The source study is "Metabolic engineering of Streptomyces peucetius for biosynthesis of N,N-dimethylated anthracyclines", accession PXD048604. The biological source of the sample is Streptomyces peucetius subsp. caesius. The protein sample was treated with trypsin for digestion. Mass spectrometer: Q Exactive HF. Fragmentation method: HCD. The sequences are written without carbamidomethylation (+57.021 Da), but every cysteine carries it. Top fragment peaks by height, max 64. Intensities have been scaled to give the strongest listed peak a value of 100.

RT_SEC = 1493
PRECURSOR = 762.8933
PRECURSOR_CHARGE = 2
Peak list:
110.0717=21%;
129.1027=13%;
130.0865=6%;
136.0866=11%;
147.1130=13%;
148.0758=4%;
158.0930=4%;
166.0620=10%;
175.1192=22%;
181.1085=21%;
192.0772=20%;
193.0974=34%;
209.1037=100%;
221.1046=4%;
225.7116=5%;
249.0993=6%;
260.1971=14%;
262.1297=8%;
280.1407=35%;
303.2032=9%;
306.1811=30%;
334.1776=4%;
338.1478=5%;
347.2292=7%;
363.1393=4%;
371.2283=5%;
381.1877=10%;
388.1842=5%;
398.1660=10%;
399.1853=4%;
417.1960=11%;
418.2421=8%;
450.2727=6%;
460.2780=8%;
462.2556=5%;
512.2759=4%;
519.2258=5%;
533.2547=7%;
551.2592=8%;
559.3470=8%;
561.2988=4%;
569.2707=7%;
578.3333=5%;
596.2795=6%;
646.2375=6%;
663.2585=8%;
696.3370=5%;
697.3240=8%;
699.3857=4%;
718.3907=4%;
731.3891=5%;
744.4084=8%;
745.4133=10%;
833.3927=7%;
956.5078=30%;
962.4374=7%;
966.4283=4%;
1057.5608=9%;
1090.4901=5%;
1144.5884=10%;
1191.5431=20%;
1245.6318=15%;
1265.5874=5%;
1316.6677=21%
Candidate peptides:
- AHATSTPQGDVAEIK 90%
Chemical formula: C64H105N19O24 | Calculated mass: 1523.7580 Da | Bonds covered: 10 of 14 | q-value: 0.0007 | Protein match: 3-oxoacyl-[acyl-carrier-protein] synthase 2 (OGH68_10895, A0ABY6I6U0) | Protein positions: 309-323 | Organism: Streptomyces peucetius | Order taken from the database: A1-H2, P7-Q8, G9-D10, A12-E13
Annotation:
- 110.0717: imm(H)
- 129.1027: y1-H2O
- 130.0865: y1-NH3
- 147.1130: y1
- 181.1085: a2
- 209.1037: b2
- 260.1971: y2
- 262.1297: b3-H2O
- 280.1407: b3
- 371.2283: y3-H2O
- 381.1877: b4
- 398.1660: internal-PQGD
- 417.1960: b9-H2O++
- 460.2780: y4
- 533.2547: b11++
- 551.2592: b6-H2O
- 559.3470: y5
- 569.2707: b6
- 731.3891: y7
- 833.3927: b9-H2O
- 956.5078: y9
- 966.4283: b10
- 1057.5608: y10
- 1144.5884: y11
- 1245.6318: y12
- 1265.5874: b13
- 1316.6677: y13